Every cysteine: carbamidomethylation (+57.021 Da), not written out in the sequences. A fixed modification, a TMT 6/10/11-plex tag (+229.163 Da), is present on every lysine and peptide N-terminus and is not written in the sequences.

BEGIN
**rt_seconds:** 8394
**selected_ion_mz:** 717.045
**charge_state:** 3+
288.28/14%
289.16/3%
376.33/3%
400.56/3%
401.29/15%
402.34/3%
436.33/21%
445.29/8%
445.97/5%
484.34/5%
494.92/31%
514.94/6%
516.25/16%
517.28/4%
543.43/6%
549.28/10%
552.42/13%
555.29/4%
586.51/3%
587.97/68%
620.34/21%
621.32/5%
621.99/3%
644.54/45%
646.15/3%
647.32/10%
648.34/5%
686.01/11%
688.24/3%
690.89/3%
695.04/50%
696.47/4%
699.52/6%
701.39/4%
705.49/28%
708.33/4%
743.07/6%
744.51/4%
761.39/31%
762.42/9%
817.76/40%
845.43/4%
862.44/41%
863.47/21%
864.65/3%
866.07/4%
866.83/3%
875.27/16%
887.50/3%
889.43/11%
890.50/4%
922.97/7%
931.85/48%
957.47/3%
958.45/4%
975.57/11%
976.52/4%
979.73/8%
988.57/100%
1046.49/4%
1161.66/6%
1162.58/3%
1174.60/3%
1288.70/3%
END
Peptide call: STMAPTAVDALTNMDLIR - very strong, 99%
PTMs: only the fixed ones
Share of listed intensity explained: 81%
Bond coverage: 12 of 17
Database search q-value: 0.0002
Species: Paratrimastix pyriformis
Observed mass: 2148.113 Da
Residues the ladder does not order: S1-M3, P5-A7, I17-R18
Annotation:
  288.28 y2
  401.29 y3
  516.25 y4
  647.32 y5
  761.39 y6
  862.44 y7
  975.57 y8
  1046.49 y9
  1161.66 y10
  549.28 b3
  620.34 b4
  889.43 b7
  445.29 b7^2
  988.57 b8
  494.92 b8^2
  552.42 b9^2
  1174.60 b10
  587.97 b10^2
  644.54 b11^2
  695.04 b12^2
  817.76 b14^2
  875.27 b15^2
  931.85 b16^2
  845.43 y7-NH3
  957.47 y8-H2O
  958.45 y8-NH3
  686.01 b12-H2O^2
  402.34 y3+i
  517.28 y4+i
  621.32 b4+i
  648.34 y5+i
  762.42 y6+i
  863.47 y7+i
  890.50 b7+i
  976.52 y8+i
  1162.58 y10+i

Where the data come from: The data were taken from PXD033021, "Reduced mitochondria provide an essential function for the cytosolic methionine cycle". In terms of species, the sample is from Paratrimastix pyriformis. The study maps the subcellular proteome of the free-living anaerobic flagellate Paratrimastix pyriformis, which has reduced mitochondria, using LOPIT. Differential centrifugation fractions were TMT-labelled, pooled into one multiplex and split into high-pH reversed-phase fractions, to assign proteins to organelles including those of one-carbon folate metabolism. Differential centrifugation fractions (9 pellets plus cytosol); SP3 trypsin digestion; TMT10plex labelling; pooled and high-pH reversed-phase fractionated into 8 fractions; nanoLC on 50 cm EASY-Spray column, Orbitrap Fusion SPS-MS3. Cleavage enzyme: trypsin. MS/MS on Orbitrap Fusion, fragmentation by CID. Fragment masses are of low resolution, good to about 0.5 m/z.